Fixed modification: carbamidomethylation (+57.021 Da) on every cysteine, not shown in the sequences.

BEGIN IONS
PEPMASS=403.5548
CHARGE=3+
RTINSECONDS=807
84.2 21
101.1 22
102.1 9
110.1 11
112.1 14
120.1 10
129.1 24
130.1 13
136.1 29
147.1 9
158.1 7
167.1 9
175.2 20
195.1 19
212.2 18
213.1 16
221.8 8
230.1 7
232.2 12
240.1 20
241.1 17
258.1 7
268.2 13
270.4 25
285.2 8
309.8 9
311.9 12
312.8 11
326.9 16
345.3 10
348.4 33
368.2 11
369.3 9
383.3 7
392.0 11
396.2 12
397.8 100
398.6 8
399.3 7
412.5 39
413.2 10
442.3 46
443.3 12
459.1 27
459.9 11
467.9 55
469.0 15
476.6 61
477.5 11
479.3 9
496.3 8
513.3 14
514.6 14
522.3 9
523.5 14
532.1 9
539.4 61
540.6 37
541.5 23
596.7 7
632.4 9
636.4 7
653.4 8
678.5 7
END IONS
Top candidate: QEQQRPPLGR, 0.99
PTMs: none
Calculated monoisotopic mass: 1207.6422 Da
Intensity explained: 44%
Backbone bonds with an ion: 8 of 9
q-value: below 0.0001
Neutral mass: 1207.643 Da
Residues whose order the peaks leave open: Q1-E2
Peaks accounted for:
y1 175.2
y2 232.2
y3 345.3
y4 442.3
y4^2 221.8
y5 539.4
y5^2 270.4
y6^2 348.4
y7^2 412.5
y8^2 476.6
b2 258.1
y1-17 158.1
y6-17 678.5
b3-18 368.2
b4-18 496.3
b5-17 653.4
a1 101.1
a2 230.1
prec-18^3 397.8
y4 M+1 443.3

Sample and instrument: Source organism: Toxoplasma gondii. Proteolysis was carried out with trypsin. The data come from Orbitrap Eclipse. Fragment masses are of low resolution, good to about 0.5 m/z.